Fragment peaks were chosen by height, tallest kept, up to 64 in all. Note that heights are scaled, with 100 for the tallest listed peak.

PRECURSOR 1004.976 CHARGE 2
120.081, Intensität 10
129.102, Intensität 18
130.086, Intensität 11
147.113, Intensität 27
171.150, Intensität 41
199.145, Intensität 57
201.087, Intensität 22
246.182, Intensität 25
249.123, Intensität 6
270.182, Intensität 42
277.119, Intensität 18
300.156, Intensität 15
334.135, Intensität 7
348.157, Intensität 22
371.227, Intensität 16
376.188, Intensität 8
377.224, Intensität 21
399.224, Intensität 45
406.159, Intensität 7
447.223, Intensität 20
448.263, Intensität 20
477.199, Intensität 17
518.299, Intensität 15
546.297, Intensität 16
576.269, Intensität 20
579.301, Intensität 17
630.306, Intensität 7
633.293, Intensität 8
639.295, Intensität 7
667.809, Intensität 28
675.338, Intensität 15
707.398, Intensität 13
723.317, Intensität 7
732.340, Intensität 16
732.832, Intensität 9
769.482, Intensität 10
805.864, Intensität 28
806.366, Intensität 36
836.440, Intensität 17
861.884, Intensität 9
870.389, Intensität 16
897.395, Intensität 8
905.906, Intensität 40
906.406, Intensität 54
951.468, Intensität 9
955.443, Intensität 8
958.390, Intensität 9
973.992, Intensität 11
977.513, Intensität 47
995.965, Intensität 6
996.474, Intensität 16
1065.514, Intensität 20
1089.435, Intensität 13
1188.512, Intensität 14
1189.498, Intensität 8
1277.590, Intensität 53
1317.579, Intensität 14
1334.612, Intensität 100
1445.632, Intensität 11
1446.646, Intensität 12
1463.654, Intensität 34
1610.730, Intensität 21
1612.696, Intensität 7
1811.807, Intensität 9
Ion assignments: 120.081 [imm. F] | 129.102 [y1-H2O] | 130.086 [y1-NH3] | 147.113 [y1] | 171.150 [a2] | 199.145 [b2] | 201.087 [int. AE] | 246.182 [y2] | 249.123 [int. EF-CO] | 270.182 [b3] | 277.119 [int. EF] | 300.156 [int. VAE] | 348.157 [int. AEF] | 371.227 [a4] | 377.224 [y3] | 399.224 [b4] | 447.223 [int. VAEF] | 448.263 [y4] | 477.199 [int. AEFE] | 518.299 [a5] | 546.297 [b5] | 579.301 [y5] | 639.295 [y11^2] | 667.809 [y12^2] | 675.338 [b6] | 707.398 [y6] | 805.864 [y14^2] | 806.366 [y14^2 isotope] | 836.440 [y7] | 870.389 [y15^2] | 897.395 [y16-NH3^2] | 905.906 [y16^2] | 906.406 [y16^2 isotope] | 951.468 [y8] | 955.443 [y17^2] | 995.965 [precursor-H2O^2] | 1065.514 [y9] | 1277.590 [y11] | 1317.579 [y12-NH3] | 1334.612 [y12] | 1445.632 [y13-H2O] | 1446.646 [y13-H2O isotope] | 1463.654 [y13] | 1610.730 [y14]
Candidate: VVAEFEGPDNDEKMAMVK - confident, 99%
Matched intensity: 81% | Backbone bonds with an ion: 16 of 17 | Source protein: 4Fe-4S ferredoxin-type domain-containing protein (MMP0808, Q6LZ21) | Position in protein: 375-392 | Protein's organism: Methanococcus maripaludis | Precursor neutral mass: 2007.937 Da | Order not shown by the fragments: P8-D9

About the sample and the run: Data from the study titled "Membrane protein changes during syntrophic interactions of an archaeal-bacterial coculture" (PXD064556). Species in the dataset: Nitratidesulfovibrio vulgaris str. Hildenborough and Methanococcus maripaludis S2. Sample conditions: treatment: monoculture; material: whole cells; medium: CCMA medium, anaerobic, 37 °C; time: stationary phase. Protein digestion was performed with trypsin. The instrument in this experiment was Orbitrap Exploris 480; ions were fragmented by HCD.